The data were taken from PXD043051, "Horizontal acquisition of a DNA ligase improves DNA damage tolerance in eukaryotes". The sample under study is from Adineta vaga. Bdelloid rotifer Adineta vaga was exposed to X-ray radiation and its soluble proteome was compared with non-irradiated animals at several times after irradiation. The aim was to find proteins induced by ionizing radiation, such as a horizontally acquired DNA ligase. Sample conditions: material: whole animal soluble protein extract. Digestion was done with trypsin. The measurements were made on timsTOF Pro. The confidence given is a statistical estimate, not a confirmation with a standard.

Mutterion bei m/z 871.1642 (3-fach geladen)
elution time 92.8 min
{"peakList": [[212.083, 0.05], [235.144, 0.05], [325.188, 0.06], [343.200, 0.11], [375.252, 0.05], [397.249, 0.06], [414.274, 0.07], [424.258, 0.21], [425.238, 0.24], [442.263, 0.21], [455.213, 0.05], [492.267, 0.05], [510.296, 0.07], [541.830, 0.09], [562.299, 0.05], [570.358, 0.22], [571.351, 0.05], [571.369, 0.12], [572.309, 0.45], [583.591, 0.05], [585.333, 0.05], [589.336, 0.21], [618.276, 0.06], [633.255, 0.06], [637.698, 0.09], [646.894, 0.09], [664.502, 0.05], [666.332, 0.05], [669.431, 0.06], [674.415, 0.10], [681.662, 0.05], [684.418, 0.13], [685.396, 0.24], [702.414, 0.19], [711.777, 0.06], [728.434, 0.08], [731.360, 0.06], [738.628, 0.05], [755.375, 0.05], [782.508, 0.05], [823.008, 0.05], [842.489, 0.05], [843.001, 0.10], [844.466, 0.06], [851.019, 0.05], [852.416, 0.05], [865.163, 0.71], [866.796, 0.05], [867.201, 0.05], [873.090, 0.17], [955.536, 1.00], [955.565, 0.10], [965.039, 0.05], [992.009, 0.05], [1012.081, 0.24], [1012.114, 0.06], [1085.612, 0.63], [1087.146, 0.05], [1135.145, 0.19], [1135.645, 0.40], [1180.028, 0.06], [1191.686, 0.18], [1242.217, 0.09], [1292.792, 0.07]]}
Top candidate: QTLVFLPEDIYPLKGDIVPVNIK (prob. 0.99)
Elemental formula: C124H199N27O34
Calculated monoisotopic mass: 2610.4673 Da
Mass error: +1.3 ppm
Backbone bonds with an ion: 13 of 22
Annotation: 955.536 = y17^2, 865.163 = precursor-H2O^3, 1085.612 = y19^2, 572.309 = b5-NH3, 1135.645 = y20^2+i, 425.238 = b4-NH3, 1012.081 = y18^2, 685.396 = b6-NH3, 570.358 = y5, 589.336 = b5, 424.258 = b4-H2O, 442.263 = b4, 702.414 = b6, 1135.145 = y20^2, 1191.686 = y21^2, 684.418 = b6-H2O, 343.200 = b3, 646.894 = y12^2, 541.830 = y10^2, 1242.217 = y22^2, 728.434 = y13^2, 1292.792 = y12, 414.274 = a4, 325.188 = b3-H2O, 669.431 = y6, 618.276 = int. PEDIY, 842.489 = y15^2, 782.508 = y7, 455.213 = int. LPED